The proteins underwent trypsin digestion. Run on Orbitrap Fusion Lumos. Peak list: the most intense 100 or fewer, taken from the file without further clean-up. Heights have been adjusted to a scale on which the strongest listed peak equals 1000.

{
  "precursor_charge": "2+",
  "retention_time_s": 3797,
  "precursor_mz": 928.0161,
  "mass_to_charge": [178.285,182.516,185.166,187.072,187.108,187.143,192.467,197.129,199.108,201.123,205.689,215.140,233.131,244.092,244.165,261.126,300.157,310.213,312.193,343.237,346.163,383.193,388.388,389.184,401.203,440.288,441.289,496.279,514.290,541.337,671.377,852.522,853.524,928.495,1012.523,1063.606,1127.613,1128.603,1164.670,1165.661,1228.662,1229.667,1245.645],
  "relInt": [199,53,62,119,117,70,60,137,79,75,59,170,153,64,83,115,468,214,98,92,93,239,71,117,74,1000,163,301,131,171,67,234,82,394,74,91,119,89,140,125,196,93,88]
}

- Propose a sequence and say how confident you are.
  DAILTITGAM(ox)PTLTPPVK (95%)

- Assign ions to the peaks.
  343.237 y3
440.288 y4
541.337 y5
852.522 y8
1127.613 y11
1228.662 y12
671.377 y13^2
187.072 b2
300.157 b3
514.290 b5
1164.670 y12-64
496.279 b5-18
187.143 internal-LT-28
197.129 internal-PV
199.108 internal-PT
215.140 internal-LT
312.193 internal-PTL
441.289 y4 13C
853.524 y8 13C
1229.667 y12 13C